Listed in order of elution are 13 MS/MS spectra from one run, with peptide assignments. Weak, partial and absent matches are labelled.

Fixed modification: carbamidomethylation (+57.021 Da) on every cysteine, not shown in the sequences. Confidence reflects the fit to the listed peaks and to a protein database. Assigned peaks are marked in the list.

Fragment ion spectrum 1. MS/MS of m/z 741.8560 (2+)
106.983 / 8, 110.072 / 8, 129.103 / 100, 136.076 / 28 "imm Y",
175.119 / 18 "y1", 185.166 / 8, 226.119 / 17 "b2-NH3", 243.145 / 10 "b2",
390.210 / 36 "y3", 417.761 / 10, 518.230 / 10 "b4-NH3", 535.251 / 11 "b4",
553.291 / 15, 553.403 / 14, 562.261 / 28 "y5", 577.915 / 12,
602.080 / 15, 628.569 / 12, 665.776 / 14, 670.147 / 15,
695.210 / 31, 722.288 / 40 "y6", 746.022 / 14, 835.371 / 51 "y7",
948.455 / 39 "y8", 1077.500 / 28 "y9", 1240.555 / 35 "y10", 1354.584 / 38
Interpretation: KNYELLCGDNTR
Confidence: 0.99
Alternatives: none found
Monoisotopic mass: 1481.6933 Da
Backbone bonds with an ion: 8 of 11
Source protein: Serotransferrin (TF, Q29443)
Protein positions: 244-255

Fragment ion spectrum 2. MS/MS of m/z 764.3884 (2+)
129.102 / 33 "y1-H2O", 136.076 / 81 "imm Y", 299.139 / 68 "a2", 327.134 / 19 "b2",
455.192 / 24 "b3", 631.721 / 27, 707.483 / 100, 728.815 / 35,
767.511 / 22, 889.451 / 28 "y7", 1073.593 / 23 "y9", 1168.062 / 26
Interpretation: YYQAILEENKEK
Confidence: 0.90
Alternatives: none found
Monoisotopic mass: 1526.7617 Da
Backbone bonds with an ion: 3 of 11
Source protein: Tubulin--tyrosine ligase-like protein 12 (Ttll12, Q3UDE2)
Protein positions: 273-284

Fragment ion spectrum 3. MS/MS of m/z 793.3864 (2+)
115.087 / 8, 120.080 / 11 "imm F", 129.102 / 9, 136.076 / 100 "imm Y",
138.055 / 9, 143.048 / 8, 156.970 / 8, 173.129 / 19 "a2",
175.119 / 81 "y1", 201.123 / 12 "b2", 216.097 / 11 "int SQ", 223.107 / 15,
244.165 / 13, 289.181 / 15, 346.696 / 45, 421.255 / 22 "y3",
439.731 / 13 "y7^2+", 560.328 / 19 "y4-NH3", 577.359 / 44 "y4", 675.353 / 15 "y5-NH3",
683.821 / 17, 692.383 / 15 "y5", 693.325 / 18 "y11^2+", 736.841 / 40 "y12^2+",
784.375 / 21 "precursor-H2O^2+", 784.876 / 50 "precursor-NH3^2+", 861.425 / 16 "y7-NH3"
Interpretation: ISYSQEADDRVFR
Confidence: 0.99
Alternatives: none found
Monoisotopic mass: 1584.7532 Da
Backbone bonds with an ion: 7 of 12
Source protein: Alkyldihydroxyacetonephosphate synthase, peroxisomal (Agps, Q8C0I1)
Protein positions: 160-172

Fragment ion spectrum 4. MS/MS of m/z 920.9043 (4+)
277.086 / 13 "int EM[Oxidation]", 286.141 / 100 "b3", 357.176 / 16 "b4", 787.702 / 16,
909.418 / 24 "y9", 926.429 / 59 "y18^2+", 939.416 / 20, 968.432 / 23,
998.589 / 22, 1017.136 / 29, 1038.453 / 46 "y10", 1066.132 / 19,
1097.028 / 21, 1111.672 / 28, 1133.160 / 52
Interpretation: GEVAEM[Oxidation]FSYEESNPKDPAAETESKEESTEASASK
Confidence: 0.60
Alternatives: something unlisted [0.40]

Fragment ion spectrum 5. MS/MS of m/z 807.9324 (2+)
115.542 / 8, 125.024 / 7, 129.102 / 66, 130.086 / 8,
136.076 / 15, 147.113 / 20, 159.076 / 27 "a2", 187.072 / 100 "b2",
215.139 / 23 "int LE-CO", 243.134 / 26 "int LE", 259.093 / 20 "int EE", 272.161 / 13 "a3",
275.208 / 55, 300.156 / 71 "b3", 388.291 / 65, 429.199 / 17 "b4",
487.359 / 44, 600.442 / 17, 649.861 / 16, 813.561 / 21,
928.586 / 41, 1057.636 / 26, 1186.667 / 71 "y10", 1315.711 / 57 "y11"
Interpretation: ADLEEVVKVCPSLR
Confidence: 0.90
Alternatives: none found
Monoisotopic mass: 1613.8447 Da
Backbone bonds with an ion: 3 of 13
Source protein: Tetratricopeptide repeat protein 22 (Ttc22, Q8C159)
Protein positions: 371-384

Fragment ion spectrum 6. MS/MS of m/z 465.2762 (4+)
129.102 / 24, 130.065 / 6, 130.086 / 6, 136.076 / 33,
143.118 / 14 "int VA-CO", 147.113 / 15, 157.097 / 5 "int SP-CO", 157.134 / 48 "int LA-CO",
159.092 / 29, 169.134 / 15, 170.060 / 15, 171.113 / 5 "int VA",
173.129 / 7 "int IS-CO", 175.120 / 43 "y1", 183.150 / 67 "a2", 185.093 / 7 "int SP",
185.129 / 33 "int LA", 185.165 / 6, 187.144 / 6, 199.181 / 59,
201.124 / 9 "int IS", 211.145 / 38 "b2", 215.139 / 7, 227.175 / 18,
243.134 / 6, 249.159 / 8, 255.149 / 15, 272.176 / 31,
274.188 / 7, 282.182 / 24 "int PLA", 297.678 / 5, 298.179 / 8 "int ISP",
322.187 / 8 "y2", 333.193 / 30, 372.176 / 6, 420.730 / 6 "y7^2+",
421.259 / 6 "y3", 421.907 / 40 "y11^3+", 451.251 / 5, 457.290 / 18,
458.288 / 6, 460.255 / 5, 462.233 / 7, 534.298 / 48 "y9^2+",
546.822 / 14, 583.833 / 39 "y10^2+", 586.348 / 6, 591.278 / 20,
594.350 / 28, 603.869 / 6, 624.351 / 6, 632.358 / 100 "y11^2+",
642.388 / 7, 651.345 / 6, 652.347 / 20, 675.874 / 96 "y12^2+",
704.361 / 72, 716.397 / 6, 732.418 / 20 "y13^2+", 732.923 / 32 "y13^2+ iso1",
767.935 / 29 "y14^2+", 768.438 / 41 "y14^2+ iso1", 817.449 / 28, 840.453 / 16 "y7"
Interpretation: LPLAISPVARPQGHVFR
Confidence: 0.99
Alternatives: none found
Monoisotopic mass: 1857.0737 Da
Backbone bonds with an ion: 11 of 16
Source protein: Tubulin--tyrosine ligase-like protein 12 (Ttll12, Q3UDE2)
Protein positions: 285-301

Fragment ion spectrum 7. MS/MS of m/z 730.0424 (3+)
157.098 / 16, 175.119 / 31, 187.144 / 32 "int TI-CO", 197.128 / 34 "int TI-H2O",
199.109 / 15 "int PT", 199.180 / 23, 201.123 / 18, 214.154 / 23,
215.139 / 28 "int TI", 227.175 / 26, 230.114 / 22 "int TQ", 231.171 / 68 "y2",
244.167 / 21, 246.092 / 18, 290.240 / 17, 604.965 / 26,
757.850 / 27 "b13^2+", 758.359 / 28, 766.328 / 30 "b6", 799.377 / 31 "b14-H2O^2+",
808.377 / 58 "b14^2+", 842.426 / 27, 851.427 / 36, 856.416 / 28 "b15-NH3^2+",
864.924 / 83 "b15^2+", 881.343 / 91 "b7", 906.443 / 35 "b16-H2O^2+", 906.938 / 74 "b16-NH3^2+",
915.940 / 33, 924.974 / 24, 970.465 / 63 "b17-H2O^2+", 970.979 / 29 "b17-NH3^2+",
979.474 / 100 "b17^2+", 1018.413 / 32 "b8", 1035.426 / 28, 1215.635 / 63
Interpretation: TMDRFDDHKGPTITLTQIV
Confidence: 0.90
Alternatives: none found
Monoisotopic mass: 2187.0994 Da
Backbone bonds with an ion: 7 of 18
Source protein: V-type proton ATPase subunit S1 (Atp6ap1, Q9R1Q9)
Protein positions: 445-463

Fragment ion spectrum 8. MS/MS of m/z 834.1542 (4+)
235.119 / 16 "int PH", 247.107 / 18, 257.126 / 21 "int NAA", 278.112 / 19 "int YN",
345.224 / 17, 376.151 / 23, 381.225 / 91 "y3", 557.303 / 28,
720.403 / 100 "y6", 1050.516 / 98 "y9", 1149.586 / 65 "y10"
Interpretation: VSATDADDDVNTYNAAIAYTIVSQDPELPHK
Confidence: 0.60
Alternatives: something unlisted [0.40]

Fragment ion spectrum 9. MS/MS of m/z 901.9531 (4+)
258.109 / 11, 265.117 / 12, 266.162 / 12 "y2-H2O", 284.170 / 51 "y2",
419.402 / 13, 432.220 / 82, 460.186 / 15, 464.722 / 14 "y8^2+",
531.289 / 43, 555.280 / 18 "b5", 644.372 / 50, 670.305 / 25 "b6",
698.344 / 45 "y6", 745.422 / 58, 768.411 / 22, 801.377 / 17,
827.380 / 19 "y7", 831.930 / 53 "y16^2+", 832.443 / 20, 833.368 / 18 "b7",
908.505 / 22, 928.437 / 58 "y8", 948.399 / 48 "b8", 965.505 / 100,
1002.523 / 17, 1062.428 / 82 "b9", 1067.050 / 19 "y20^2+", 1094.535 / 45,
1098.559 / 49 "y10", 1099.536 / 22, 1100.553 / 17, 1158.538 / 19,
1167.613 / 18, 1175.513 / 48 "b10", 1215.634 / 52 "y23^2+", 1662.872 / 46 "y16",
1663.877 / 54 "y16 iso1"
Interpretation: [Gln->pyro-Glu]-QDSKLDYDNIPTVVFSHPPIGTVGLTEDEAVHK
Confidence: 0.90
Alternatives: none found
Monoisotopic mass: 3603.7733 Da
Backbone bonds with an ion: 13 of 32
Source protein: Glutathione reductase, mitochondrial (Gsr, P47791)
Protein positions: 380-412

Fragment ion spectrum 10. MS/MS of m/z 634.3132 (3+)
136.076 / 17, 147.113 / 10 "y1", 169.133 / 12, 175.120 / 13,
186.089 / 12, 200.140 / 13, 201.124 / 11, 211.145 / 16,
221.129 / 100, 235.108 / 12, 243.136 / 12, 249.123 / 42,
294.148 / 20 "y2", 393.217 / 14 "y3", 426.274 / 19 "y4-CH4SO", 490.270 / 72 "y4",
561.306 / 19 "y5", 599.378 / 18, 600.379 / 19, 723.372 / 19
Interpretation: AGFSETFLNEMIAPVM[Oxidation]K
Confidence: 0.90
Alternatives: none found
Monoisotopic mass: 1899.9111 Da
Backbone bonds with an ion: 5 of 16
Source protein: Prenylcysteine oxidase 1 (Pcyox1, Q9CQF9)
Protein positions: 206-222

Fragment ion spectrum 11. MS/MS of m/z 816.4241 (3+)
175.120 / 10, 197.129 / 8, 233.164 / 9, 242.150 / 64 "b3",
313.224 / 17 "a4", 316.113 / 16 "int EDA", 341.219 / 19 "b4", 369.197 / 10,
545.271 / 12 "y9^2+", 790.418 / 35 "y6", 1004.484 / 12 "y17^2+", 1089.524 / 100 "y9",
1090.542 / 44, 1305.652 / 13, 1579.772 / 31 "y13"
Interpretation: AGLVVEDALFETLPSDVREQMK
Confidence: 0.90
Alternatives: none found
Monoisotopic mass: 2446.2414 Da
Backbone bonds with an ion: 6 of 21
Source protein: Volume-regulated anion channel subunit LRRC8C (Lrrc8c, Q8R502)
Protein positions: 780-801

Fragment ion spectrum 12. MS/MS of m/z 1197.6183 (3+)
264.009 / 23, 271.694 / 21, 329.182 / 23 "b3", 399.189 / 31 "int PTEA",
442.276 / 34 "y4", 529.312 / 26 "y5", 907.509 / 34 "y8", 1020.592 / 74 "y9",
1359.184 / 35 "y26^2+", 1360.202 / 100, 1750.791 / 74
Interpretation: QLSPTEAFPVLVGDMDNSGSLNAQVIHQLSPGLR
Confidence: 0.60
Alternatives: something unlisted [0.40]

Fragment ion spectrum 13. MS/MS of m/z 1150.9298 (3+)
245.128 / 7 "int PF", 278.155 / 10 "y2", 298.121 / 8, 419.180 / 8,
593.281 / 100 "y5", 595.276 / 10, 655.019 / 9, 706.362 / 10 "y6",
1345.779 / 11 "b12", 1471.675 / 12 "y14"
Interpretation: KNPFTFLLGLLTPFATAFATCSSSATLPSMMK
Confidence: 0.60
Alternatives: something unlisted [0.40]

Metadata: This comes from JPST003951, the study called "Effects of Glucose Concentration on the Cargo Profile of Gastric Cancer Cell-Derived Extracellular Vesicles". The sample under study is from Mus musculus. Recorded for this sample: strain: GAN-KP gastric cancer cells; material: extracellular vesicles from conditioned medium. The digestion used trypsin. Spectra were acquired on Q Exactive.